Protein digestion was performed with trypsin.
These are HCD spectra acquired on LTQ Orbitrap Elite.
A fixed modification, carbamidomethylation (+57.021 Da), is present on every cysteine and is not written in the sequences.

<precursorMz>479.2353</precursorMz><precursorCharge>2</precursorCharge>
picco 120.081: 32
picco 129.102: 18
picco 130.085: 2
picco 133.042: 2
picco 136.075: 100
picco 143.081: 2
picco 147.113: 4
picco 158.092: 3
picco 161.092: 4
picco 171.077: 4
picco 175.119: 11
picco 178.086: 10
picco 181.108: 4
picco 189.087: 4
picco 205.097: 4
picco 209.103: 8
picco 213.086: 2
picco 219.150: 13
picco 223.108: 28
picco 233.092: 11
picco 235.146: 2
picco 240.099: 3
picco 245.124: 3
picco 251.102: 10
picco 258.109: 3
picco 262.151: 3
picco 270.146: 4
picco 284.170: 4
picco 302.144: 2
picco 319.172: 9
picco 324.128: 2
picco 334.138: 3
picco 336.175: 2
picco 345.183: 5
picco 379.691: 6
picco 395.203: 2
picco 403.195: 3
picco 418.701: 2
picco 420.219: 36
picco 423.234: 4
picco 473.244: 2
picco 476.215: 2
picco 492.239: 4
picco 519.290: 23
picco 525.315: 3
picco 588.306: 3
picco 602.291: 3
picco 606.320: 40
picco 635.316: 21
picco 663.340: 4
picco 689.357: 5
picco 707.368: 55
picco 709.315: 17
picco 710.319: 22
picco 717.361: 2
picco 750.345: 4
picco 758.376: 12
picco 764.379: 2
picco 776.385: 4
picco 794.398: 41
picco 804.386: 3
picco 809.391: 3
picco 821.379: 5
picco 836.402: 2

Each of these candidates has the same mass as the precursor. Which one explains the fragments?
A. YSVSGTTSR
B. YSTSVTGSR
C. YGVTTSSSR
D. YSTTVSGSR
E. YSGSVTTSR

Answer: B
Per candidate, the matched b and y ions number 5 for A, 9 for B, 3 for C, 7 for D and 5 for E.

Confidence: 0.99
Annotation: 136.075 = Imm-Y | 158.092 = y1-NH3 | 161.092 = internal ST-CO | 171.077 = internal ST-H2O | 175.119 = y1 | 189.087 = internal ST | 223.108 = a2 | 233.092 = b2-H2O | 245.124 = y2-NH3 | 251.102 = b2 | 262.151 = y2 | 302.144 = y3-NH3 | 319.172 = y3 | 334.138 = b3-H2O | 345.183 = y7-H2O(2+) | 403.195 = y4-NH3 | 420.219 = y4 | 519.290 = y5 | 588.306 = y6-H2O | 606.320 = y6 | 689.357 = y7-H2O | 707.368 = y7 | 776.385 = y8-H2O | 794.398 = y8